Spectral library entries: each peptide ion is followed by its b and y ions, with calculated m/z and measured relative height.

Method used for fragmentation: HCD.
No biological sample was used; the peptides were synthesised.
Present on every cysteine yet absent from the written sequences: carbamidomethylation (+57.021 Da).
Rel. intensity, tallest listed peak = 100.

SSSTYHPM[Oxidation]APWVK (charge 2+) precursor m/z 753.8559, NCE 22
mz:147.113, I:69, annotation:y1
mz:246.181, I:19, annotation:y2
mz:491.252, I:26, annotation:y8++
mz:529.313, I:41, annotation:y4
mz:663.273, I:63, annotation:b6
mz:666.824, I:45, annotation:y11++
mz:680.803, I:23, annotation:b12++
mz:844.439, I:100, annotation:y7
mz:978.399, I:23, annotation:b9
mz:981.497, I:29, annotation:y8
mz:1144.561, I:20, annotation:y9
mz:1261.531, I:23, annotation:b11
mz:1360.599, I:39, annotation:b12

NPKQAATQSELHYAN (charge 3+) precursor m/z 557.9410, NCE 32
mz:133.061, I:100, annotation:y1
mz:204.098, I:18, annotation:y2
mz:212.103, I:20, annotation:b2
mz:234.632, I:3, annotation:b4++
mz:270.150, I:14, annotation:b5++
mz:305.669, I:21, annotation:b6++
mz:309.156, I:8, annotation:y5++
mz:340.198, I:15, annotation:b3
mz:356.193, I:25, annotation:b7++
mz:367.161, I:12, annotation:y3
mz:417.193, I:2, annotation:y7++
mz:420.222, I:5, annotation:b8++
mz:468.257, I:20, annotation:b4
mz:504.220, I:43, annotation:y4
mz:528.259, I:3, annotation:b10++
mz:539.294, I:50, annotation:b5
mz:610.331, I:73, annotation:b6
mz:617.304, I:35, annotation:y5
mz:653.331, I:15, annotation:b12++
mz:711.378, I:21, annotation:b7
mz:734.863, I:5, annotation:b13++
mz:746.347, I:22, annotation:y6
mz:770.381, I:12, annotation:b14++
mz:779.386, I:3, annotation:y14++
mz:833.379, I:78, annotation:y7
mz:839.437, I:5, annotation:b8
mz:961.437, I:10, annotation:y8
mz:1055.512, I:3, annotation:b10
mz:1062.485, I:7, annotation:y9
mz:1168.596, I:5, annotation:b11

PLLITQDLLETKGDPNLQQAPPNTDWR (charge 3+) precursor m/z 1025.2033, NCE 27
mz:175.119, I:6, annotation:y1
mz:211.144, I:42, annotation:b2
mz:324.228, I:60, annotation:b3
mz:361.198, I:32, annotation:y2
mz:437.312, I:20, annotation:b4
mz:443.214, I:17, annotation:y7++
mz:476.225, I:2, annotation:y3
mz:538.360, I:7, annotation:b5
mz:666.419, I:6, annotation:b6
mz:768.881, I:12, annotation:y13++
mz:781.445, I:8, annotation:b7
mz:788.369, I:9, annotation:y6
mz:874.975, I:4, annotation:b16++
mz:885.421, I:100, annotation:y7
mz:894.529, I:9, annotation:b8
mz:918.953, I:6, annotation:y16++
mz:931.517, I:7, annotation:b17++
mz:956.458, I:27, annotation:y8
mz:969.477, I:11, annotation:y17++
mz:995.546, I:6, annotation:b18++
mz:1033.998, I:6, annotation:y18++
mz:1059.576, I:5, annotation:b19++
mz:1084.517, I:15, annotation:y9
mz:1090.540, I:9, annotation:y19++
mz:1095.094, I:15, annotation:b20++
mz:1136.656, I:8, annotation:b10
mz:1147.082, I:6, annotation:y20++
mz:1204.596, I:7, annotation:y21++
mz:1212.576, I:15, annotation:y10
mz:1268.625, I:9, annotation:y22++
mz:1319.149, I:32, annotation:y23++
mz:1325.660, I:4, annotation:y11
mz:1375.691, I:15, annotation:y24++
mz:1432.233, I:14, annotation:y25++
mz:1536.755, I:11, annotation:y13

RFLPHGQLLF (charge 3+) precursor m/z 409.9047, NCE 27
mz:166.086, I:39, annotation:y1
mz:279.170, I:2, annotation:y2
mz:326.190, I:4, annotation:b5++
mz:354.701, I:8, annotation:b6++
mz:417.261, I:4, annotation:b3
mz:418.730, I:100, annotation:b7++
mz:475.272, I:42, annotation:b8++
mz:514.314, I:2, annotation:b4
mz:531.814, I:3, annotation:b9++
mz:651.373, I:5, annotation:b5
mz:708.394, I:4, annotation:b6
mz:836.453, I:3, annotation:b7
mz:949.537, I:2, annotation:b8

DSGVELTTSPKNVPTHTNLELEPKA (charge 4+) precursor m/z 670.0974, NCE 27
mz:203.066, I:20, annotation:b2
mz:218.150, I:1, annotation:y2
mz:260.088, I:9, annotation:b3
mz:315.203, I:22, annotation:y3
mz:359.156, I:9, annotation:b4
mz:444.245, I:1, annotation:y4
mz:488.199, I:3, annotation:b5
mz:557.329, I:3, annotation:y5
mz:576.306, I:3, annotation:y10++
mz:596.660, I:1, annotation:y16+++
mz:625.671, I:3, annotation:y17+++
mz:659.353, I:4, annotation:y18+++
mz:664.673, I:4, annotation:b19+++
mz:675.357, I:4, annotation:y12++
mz:686.372, I:2, annotation:y6
mz:693.036, I:19, annotation:y19+++
mz:730.730, I:27, annotation:y20+++
mz:773.745, I:100, annotation:y21+++
mz:781.912, I:2, annotation:y14++
mz:799.456, I:1, annotation:y7
mz:806.767, I:16, annotation:y22+++
mz:825.774, I:65, annotation:y23+++
mz:845.960, I:1, annotation:y15++
mz:854.785, I:2, annotation:y24+++
mz:882.942, I:2, annotation:b17++
mz:894.486, I:4, annotation:y16++
mz:913.499, I:2, annotation:y8
mz:938.002, I:3, annotation:y17++
mz:988.526, I:3, annotation:y18++
mz:1014.547, I:2, annotation:y9
mz:1039.050, I:5, annotation:y19++